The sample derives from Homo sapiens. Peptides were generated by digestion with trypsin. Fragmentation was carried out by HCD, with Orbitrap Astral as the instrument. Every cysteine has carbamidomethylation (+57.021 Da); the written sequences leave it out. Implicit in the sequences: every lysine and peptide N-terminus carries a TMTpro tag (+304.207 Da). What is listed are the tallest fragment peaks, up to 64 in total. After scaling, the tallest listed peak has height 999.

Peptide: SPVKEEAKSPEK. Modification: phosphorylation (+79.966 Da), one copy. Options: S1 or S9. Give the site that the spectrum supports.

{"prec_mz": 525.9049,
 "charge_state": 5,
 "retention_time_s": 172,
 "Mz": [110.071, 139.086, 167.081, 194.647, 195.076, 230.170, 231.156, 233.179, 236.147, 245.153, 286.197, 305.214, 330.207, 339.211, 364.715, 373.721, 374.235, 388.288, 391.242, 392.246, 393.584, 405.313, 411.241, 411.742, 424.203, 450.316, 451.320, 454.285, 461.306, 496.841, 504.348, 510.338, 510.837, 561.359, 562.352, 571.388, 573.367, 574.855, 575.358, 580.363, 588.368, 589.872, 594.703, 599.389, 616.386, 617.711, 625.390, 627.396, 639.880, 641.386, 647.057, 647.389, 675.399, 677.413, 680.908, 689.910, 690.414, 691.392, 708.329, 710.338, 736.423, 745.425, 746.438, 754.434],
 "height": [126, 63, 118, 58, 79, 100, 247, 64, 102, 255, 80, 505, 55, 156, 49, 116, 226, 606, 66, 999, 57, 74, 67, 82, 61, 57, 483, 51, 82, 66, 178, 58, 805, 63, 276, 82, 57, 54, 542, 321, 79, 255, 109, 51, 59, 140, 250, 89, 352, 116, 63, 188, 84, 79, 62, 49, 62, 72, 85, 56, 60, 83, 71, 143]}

Ion(s) b1 at 392.246, b4²⁺ at 510.837 and b5²⁺ at 575.358: match for S9, no match for S1. The modified residue is S9: SPVKEEAKS[Phospho]PEK.

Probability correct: 99%
Annotated peaks: 305.214 [whole tag] | 330.207 [y3-H2O²⁺] | 339.211 [y3²⁺] | 373.721 [y4-H3PO4²⁺] | 392.246 [b1] | 451.320 [y1] | 461.306 [a2] | 504.348 [int AK] | 510.837 [b4²⁺] | 562.352 [y2-H2O] | 575.358 [b5²⁺] | 580.363 [y2] | 588.368 [b3] | 589.872 [y5-H3PO4²⁺] | 594.703 [b8³⁺] | 625.390 [y6-H3PO4²⁺] | 639.880 [b6²⁺] | 675.399 [b7²⁺] | 677.413 [y3] | 689.910 [y7-H3PO4²⁺] | 690.414 [y7-H3PO4²⁺+i] | 691.392 [int KEE] | 745.425 [y11³⁺] | 746.438 [y4-H3PO4] | 754.434 [y8-H3PO4²⁺]